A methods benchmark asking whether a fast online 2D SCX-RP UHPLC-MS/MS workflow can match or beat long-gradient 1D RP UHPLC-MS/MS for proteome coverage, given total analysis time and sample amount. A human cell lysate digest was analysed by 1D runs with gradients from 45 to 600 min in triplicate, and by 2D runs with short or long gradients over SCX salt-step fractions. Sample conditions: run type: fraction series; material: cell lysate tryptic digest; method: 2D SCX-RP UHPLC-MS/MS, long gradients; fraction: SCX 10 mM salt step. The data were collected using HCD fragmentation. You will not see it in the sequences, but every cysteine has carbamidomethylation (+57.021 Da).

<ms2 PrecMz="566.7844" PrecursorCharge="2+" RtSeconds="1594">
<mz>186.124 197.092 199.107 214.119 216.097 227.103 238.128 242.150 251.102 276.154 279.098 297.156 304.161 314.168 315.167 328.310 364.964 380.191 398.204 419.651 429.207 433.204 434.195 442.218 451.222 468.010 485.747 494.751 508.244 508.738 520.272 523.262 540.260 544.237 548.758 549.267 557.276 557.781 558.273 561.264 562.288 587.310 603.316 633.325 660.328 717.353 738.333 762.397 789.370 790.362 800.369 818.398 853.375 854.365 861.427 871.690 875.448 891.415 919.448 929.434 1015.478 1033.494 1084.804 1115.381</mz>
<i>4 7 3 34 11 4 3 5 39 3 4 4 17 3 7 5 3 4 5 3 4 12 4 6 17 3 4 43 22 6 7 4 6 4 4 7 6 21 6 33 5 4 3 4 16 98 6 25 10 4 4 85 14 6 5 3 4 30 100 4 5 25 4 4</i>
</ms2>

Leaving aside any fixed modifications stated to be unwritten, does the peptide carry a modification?
No reportable modification.

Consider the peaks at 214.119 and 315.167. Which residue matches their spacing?
Difference 101.048, in line with threonine (T) (residue mass 101.048).

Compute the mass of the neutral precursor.
1131.554 Da, found by subtracting 1.00728 from the m/z and multiplying the difference by 2.

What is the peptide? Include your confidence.
VNTTGVQEER [99%]

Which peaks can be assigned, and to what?
919.448 = y_8 | 717.353 = y_6 | 818.398 = y_7 | 214.119 = b_2 | 561.264 = y_4 | 1033.494 = y_9 | 508.244 = y_9-18^2 | 557.781 = precursor-18^2 | 304.161 = y_2 | 451.222 = y_8-18^2 | 660.328 = y_5 | 433.204 = y_3 | 216.097 = int(NT) | 315.167 = b_3 | 197.092 = b_2-17 | 558.273 = precursor-17^2 | 508.738 = y_9-17^2 | 398.204 = b_4-18 | 1015.478 = y_9-18 | 544.237 = y_4-17 | 297.156 = b_3-18 | 186.124 = a_2

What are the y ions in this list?
y2, y3, y4, y5, y6, y7, y8 and y9.

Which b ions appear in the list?
b2 and b3.